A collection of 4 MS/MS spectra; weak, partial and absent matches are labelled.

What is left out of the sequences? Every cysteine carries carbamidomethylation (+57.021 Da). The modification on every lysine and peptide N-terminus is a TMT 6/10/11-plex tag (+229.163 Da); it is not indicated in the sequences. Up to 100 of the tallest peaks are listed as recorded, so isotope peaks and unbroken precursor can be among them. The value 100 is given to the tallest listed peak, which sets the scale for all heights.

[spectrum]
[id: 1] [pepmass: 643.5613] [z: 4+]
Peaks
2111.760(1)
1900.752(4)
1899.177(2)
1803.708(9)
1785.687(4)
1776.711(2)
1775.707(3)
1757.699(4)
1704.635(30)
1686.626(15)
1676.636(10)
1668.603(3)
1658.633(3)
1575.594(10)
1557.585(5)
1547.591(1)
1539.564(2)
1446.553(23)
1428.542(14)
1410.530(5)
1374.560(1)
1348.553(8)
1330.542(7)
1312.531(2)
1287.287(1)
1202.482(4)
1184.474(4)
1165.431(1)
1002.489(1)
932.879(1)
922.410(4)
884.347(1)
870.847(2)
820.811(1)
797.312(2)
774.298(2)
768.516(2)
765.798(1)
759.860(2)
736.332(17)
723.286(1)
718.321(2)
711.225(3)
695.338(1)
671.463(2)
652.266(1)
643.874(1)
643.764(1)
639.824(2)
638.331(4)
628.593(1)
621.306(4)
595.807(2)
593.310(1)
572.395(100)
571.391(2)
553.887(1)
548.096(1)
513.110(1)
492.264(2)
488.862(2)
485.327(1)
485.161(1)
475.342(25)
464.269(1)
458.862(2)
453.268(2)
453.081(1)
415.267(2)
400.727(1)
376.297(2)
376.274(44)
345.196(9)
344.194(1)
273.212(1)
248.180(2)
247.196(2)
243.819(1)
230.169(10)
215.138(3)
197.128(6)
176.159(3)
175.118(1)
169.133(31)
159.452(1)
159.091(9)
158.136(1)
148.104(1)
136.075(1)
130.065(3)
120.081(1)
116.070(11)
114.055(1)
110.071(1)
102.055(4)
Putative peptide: DFEDWLEEDEEVPVPVK and a calcium ion in place of two protons (+37.947 Da), position not fixed by the fragments
Confidence: 90%
Not ruled out: none
Identified fragments:
ion	m/z
y3	572.395
y1	376.274
internal VP-CO	169.133
b11	1704.635
y2	475.342
b9	1446.553
b4	736.332
b11-H2O	1686.626
b9-H2O	1428.542
whole tag	230.169
b10	1575.594
a11	1676.636
b12	1803.708
b1	345.196
immonium W	159.091
internal VP	197.128
b10-H2O	1557.585
b3	621.306
b5	922.410
b7	1202.482
immonium E	102.055
b13	1900.752
b12-H2O	1785.687
b7-H2O	1184.474
a12	1775.707
y4	671.463
b2	492.264
b4-H2O	718.321
y5	768.516
a12 isotope	1776.711
y11-H2O 2+	759.860
a3	593.310
a2	464.269
immonium F	120.081
a10	1547.591

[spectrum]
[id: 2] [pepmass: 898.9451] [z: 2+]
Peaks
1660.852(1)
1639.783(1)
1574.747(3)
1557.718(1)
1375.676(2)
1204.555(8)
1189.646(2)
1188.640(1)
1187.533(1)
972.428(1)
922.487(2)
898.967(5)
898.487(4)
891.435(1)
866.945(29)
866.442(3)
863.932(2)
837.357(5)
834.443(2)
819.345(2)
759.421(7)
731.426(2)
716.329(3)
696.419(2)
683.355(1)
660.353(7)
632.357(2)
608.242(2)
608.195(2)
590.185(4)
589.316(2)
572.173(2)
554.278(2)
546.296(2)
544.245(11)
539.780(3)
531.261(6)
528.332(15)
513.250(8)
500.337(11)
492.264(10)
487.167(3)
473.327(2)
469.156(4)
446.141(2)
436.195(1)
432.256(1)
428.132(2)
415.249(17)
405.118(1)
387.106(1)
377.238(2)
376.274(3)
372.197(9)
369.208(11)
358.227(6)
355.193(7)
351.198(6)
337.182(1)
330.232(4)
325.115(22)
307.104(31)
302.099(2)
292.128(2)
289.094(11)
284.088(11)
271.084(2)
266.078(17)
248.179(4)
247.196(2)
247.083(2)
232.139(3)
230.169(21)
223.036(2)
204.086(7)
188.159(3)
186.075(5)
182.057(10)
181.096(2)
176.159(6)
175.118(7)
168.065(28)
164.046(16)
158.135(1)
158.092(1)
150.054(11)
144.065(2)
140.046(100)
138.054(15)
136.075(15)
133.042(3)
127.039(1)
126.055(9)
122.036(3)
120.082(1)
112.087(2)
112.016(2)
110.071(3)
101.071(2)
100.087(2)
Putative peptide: QGIPAYTLDGDNM[Oxidation]R with an M+1 precursor
Confidence: 60%
Not ruled out: none
Identified fragments:
ion	m/z
prec-CH4SO 2+ isotope	866.945
whole tag	230.169
b2	415.249
b3	528.332
immonium Y	136.075
a3	500.337
y5-CH4SO	544.245
y3-CH4SO	372.197
y11-CH4SO	1204.555
y1	175.118
b1	358.227
a1	330.232
prec-CH4SO 2+	866.442
b9 isotope	1189.646
immonium Q	101.071
immonium R-NH3	112.087
y5	608.242
b5	696.419
y3	436.195
y1-NH3	158.092
b9	1188.640

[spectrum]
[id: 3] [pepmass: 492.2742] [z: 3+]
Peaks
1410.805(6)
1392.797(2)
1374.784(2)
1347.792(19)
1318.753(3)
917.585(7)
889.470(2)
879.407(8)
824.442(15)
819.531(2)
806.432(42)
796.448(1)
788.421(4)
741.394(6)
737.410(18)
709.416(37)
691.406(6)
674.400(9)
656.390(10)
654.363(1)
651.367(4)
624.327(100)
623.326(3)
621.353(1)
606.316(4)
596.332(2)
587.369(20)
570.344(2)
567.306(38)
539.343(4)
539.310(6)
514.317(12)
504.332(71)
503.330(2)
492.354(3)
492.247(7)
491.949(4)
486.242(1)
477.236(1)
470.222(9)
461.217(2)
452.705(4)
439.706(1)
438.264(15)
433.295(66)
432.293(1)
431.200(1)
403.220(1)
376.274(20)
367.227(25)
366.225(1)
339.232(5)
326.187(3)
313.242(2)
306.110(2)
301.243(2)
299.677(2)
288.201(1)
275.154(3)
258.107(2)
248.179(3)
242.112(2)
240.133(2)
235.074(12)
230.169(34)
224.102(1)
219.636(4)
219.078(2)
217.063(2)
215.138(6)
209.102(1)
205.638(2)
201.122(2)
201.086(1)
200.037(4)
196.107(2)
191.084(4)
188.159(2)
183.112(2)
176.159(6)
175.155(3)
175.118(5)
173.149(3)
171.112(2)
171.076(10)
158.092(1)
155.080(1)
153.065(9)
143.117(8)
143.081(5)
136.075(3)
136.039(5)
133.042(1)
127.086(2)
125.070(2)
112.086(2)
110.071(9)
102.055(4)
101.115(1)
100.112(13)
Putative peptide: HAEGISM[Oxidation]AGK
Confidence: 99%
Not ruled out: none
Monoisotopic mass: 1473.8015 Da
Precursor error: -0.5 ppm
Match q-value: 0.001
Identified fragments:
ion	m/z
b4	624.327
y3	504.332
y2	433.295
b6-H2O	806.432
b3	567.306
a5	709.416
whole tag	230.169
b1	367.227
y4-CH4SO	587.369
y1	376.274
b5	737.410
b6	824.442
b2	438.264
internal SM[Oxidation]	235.074
immonium H	110.071
y5-CH4SO	674.400
internal GI-CO	143.117
a3	539.310
a1	339.232
b4-H2O	606.316
b2 2+	219.636
immonium E	102.055
y4	651.367
internal M[Oxidation]A-CO	191.084
b3-H2O 2+	275.154
y4 2+	326.187
a4	596.332
internal SM[Oxidation]-H2O	217.063
internal AEG	258.107
internal SM[Oxidation]A	306.110
internal IS	201.122
internal M[Oxidation]A	219.078
internal GI	171.112
internal IS-H2O	183.112
a6	796.448
b7-H2O 2+	477.236
b7 2+	486.242
internal AE	201.086

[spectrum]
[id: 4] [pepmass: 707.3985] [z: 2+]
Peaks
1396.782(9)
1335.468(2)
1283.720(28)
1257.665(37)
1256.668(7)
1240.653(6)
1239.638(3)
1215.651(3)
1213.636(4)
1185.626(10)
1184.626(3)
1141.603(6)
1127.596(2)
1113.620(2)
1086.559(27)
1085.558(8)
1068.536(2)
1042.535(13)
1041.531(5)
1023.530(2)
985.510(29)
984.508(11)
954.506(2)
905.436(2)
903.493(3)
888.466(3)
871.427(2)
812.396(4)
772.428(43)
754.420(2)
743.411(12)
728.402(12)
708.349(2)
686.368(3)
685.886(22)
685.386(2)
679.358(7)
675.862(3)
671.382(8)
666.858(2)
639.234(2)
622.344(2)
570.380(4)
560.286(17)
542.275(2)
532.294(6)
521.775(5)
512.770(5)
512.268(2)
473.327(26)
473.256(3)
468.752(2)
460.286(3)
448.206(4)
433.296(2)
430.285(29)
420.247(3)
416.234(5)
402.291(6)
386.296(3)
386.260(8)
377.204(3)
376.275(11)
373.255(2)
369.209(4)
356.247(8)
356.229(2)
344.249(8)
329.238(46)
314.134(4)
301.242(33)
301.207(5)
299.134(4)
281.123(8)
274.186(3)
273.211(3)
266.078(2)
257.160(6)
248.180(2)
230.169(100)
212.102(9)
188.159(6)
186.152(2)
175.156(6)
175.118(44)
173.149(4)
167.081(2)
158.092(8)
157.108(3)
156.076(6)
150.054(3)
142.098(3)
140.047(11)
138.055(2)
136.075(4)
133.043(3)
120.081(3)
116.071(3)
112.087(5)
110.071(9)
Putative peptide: VTPDTPNSVVR
Confidence: 99%
Not ruled out: none
Monoisotopic mass: 1412.7826 Da
Precursor error: -0.1 ppm
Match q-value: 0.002
Identified fragments:
ion	m/z
whole tag	230.169
b1	329.238
y1	175.118
y7	772.428
a1	301.242
b2	430.285
b5	743.411
y9	984.508
y1-NH3	158.092
y10	1085.558
internal PNS-H2O	281.123
y6	671.382
a2	402.291
y2-NH3	257.160
immonium R-NH3	112.087
b8	1041.531
internal PNS	299.134
internal TPD	314.134
y4	460.286
y2	274.186
y1-H2O	157.108
y7-H2O	754.420
y10-NH3	1068.536
b8-H2O	1023.530
b7	954.506
y3-NH3	356.229
y3	373.255

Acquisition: Sample organism: Nematostella vectensis. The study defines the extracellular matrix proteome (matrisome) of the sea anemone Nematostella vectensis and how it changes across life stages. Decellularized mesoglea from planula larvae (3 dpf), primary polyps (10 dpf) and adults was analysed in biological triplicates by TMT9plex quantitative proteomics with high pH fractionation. Peptides were generated by digestion with trypsin. Measured on Q Exactive.